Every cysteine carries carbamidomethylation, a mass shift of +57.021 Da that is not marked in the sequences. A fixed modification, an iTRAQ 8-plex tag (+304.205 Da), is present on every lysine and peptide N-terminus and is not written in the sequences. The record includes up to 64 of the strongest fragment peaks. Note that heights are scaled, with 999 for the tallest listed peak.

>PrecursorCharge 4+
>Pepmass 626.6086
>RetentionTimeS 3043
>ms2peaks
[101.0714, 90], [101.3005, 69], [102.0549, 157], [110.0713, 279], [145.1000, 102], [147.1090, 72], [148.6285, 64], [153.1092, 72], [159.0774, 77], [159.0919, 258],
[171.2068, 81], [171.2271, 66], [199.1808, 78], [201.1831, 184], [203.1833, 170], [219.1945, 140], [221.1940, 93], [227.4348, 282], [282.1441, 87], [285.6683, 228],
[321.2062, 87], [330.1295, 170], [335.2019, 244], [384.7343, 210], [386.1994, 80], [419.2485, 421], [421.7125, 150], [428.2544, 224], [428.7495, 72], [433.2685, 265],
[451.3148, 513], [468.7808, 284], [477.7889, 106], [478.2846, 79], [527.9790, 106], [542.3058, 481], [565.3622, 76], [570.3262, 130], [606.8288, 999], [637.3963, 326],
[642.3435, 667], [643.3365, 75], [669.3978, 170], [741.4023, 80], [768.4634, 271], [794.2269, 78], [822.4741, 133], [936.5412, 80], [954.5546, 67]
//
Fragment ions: 451.3148 [y1] | 637.3963 [y2] | 822.4741 [y4] | 433.2685 [b1] | 570.3262 [b2] | 285.6683 [b2(2+)] | 669.3978 [b3] | 335.2019 [b3(2+)] | 768.4634 [b4] | 384.7343 [b4(2+)] | 428.2544 [b5(2+)] | 954.5546 [b6] | 477.7889 [b6(2+)] | 542.3058 [b7(2+)] | 606.8288 [b8(2+)] | 642.3435 [b9(2+)] | 419.2485 [b5-18(2+)] | 936.5412 [b6-18] | 468.7808 [b6-18(2+)] | 159.0774 [internal TG] | 330.1295 [internal EEA] | 101.0714 [imm. Q] | 102.0549 [imm. E] | 110.0713 [imm. H] | 159.0919 [imm. W]
Top hit: QHVVSVEEALLATGQWK - near certain, 99%
Modified residues: only the fixed ones; Calculated monoisotopic mass: 2502.4056 Da; Bond coverage: 12 of 16; Organism: Capra hircus; Residues whose order the peaks leave open: L10-T13, G14-Q15

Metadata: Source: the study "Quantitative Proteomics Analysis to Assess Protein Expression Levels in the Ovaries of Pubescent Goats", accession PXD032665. organism=Capra hircus. Recorded for this sample: strain: Anhui white goat; material: ovary; itraq mix: prepubertal and pubertal ovaries. The proteins had been digested by trypsin. Instrument used: Q Exactive HF.